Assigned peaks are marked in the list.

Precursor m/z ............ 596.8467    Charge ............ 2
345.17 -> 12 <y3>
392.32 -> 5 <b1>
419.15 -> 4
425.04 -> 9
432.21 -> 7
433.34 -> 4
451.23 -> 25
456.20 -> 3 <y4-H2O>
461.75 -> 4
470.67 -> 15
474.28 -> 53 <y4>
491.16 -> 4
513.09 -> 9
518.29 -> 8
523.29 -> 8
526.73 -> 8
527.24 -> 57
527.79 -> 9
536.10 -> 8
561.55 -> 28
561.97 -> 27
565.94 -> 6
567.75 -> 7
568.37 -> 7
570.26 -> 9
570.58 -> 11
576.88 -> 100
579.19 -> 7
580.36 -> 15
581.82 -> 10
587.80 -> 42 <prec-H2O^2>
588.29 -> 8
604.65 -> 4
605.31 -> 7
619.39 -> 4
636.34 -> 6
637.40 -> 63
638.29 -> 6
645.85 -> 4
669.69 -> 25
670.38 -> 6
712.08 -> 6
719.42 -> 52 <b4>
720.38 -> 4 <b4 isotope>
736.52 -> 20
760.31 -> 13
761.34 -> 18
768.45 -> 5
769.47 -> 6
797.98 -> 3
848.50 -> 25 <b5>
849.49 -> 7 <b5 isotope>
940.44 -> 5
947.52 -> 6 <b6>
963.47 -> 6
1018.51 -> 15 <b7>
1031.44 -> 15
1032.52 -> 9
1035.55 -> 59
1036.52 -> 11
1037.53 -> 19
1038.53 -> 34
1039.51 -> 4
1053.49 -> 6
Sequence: (tmtpro)-SVIDEVAR
Match confidence: firm
Modified residues: a TMTpro tag on the N-terminus; Calculated monoisotopic mass: 1191.6784 Da

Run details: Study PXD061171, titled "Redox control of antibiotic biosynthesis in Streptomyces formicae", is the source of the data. Sample species: Streptomyces formicae. The sample: material: whole-cell biomass; medium: SFM agar; time: 5 days growth. The enzyme used for digestion was trypsin. Peptides were fragmented with CID and the spectra were recorded on Orbitrap Eclipse. Low-resolution MS/MS; allow 0.5 m/z on fragment masses.